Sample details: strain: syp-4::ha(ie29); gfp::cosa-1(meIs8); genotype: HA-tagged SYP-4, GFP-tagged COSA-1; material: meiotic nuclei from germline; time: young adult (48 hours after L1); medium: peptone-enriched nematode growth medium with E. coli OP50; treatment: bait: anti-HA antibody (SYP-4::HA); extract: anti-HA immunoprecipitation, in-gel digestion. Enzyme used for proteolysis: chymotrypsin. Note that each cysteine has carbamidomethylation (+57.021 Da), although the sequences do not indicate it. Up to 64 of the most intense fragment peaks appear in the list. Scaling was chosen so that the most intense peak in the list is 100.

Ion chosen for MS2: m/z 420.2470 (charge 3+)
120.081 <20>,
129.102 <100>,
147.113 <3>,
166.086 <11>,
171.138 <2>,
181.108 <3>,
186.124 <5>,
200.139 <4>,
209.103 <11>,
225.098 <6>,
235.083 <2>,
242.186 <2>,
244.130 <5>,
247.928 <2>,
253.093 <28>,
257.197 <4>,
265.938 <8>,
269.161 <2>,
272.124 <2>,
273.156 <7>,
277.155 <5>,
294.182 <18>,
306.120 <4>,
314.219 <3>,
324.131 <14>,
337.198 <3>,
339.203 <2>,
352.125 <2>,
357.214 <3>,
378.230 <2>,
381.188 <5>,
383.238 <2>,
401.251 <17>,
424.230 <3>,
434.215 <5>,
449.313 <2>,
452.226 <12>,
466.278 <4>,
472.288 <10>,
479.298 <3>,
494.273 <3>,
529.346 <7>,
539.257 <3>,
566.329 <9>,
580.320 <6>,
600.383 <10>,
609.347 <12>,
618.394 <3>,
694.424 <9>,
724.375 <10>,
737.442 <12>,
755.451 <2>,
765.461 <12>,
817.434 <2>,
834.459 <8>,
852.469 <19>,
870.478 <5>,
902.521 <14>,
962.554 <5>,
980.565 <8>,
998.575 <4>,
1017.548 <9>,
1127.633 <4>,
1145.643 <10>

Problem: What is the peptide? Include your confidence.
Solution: LKDHAKSGKKF
Assignment confidence: 99%

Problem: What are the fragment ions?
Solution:
y1+	166.086
y2+	294.182
y4+	479.298
y5+	566.329
y6+	694.424
y7+	765.461
y7++	383.238
y8+	902.521
y9+	1017.548
y10+	1145.643
b2+	242.186
b3+	357.214
b4+	494.273
y2-NH3+	277.155
y10-H2O+	1127.633
b3-H2O+	339.203
a4+	466.278
internal-KSG	273.156
internal-GKK	314.219
internal-DHA	324.131
internal-HAK	337.198
internal-KDH	381.188
internal-KSGK	401.251
internal-HAKS	424.230
internal-KDHA	452.226
imm F	120.081